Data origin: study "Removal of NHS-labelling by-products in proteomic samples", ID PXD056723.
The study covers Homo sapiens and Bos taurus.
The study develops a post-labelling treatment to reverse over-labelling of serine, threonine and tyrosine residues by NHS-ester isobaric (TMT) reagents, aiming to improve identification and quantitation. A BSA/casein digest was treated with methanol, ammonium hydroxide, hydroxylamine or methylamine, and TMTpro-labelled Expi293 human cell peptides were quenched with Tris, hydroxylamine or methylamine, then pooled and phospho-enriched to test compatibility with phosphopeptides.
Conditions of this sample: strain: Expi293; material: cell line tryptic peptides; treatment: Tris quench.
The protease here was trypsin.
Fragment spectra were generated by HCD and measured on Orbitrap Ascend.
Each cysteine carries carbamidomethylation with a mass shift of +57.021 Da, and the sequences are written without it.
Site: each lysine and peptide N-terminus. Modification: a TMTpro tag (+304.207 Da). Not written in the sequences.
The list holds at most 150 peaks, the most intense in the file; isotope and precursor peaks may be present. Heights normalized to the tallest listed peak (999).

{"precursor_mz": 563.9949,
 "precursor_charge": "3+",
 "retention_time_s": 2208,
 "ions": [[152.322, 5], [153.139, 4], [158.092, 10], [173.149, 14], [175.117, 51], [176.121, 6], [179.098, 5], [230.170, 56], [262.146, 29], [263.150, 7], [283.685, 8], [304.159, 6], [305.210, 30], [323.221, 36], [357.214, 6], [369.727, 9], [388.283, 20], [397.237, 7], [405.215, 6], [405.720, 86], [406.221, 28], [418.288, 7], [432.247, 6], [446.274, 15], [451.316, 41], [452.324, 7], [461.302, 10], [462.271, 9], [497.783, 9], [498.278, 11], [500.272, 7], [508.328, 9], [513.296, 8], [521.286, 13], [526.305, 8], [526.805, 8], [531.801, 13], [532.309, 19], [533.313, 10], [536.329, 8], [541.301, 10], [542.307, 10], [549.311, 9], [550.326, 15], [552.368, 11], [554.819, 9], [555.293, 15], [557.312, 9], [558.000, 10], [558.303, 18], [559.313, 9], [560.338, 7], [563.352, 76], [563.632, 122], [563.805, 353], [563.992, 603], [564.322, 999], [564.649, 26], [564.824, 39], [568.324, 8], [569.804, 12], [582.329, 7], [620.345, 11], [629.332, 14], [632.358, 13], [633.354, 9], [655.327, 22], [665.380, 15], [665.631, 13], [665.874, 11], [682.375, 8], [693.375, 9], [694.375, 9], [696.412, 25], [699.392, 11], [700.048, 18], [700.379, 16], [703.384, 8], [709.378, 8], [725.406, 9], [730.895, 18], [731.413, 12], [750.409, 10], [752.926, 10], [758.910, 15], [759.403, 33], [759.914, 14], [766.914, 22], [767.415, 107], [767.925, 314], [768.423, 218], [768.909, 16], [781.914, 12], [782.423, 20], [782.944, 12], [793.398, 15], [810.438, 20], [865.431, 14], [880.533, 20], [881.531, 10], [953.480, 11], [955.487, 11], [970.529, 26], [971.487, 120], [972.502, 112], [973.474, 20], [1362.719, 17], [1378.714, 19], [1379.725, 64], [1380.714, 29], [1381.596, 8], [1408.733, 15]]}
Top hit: RAYDIAGSTK, probability 0.90
Mods: only the fixed ones
Elemental formula: C62[13C]14H126N16[15N]4O22
Calculated monoisotopic mass: 1688.9707 Da
Matched intensity: 43%
Bonds covered: 7 of 9
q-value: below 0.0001
Residues whose order the peaks leave open: R1-Y3
Labelled peaks:
305.21,intact tag
405.72,b4^2
406.22,b4^2 iso1
451.32,y1
462.27,b5^2
497.78,b6^2
498.28,y7^2
526.31,b7^2
526.81,b7^2 iso1
552.37,y2
558.00,prec-H2O^3
563.99,prec^3
564.32,prec^3 iso1
569.80,b8^2
620.35,b9^2
696.41,y4
793.40,b4-NH3
810.44,b4
880.53,y6
881.53,y6 iso1